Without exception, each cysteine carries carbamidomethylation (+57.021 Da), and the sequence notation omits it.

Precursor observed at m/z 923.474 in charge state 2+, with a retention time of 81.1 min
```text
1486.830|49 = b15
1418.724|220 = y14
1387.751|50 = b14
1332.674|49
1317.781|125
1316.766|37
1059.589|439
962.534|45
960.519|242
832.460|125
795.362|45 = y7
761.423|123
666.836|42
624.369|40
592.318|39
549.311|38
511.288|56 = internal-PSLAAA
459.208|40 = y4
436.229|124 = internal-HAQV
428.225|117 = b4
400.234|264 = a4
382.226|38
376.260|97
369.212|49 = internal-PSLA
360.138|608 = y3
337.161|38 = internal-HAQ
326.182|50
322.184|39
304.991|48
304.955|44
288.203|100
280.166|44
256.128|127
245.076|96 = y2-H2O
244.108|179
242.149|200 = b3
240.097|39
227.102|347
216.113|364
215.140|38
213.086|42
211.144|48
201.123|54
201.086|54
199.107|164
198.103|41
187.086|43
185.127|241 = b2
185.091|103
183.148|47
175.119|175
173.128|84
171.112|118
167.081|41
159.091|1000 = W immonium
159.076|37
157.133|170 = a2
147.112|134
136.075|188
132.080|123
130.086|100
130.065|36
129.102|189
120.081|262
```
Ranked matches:
#1 ALGWPSLAAAIHAQVPED - highly likely, 90%
Formula: C84H128N22O25 | Theoretical neutral mass: 1844.9421 Da | Matched intensity: 40% | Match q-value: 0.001 | Source protein: Ribonuclease H2 subunit C (Rnaseh2c, Q9CQ18) | Protein positions: 149-166 | Observed mass: 1844.933 Da

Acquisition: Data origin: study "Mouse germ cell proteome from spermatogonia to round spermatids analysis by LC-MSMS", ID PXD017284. The material is from Mus musculus. Protein digestion was performed with trypsin. Instrument = Q Exactive HF; fragmentation = HCD.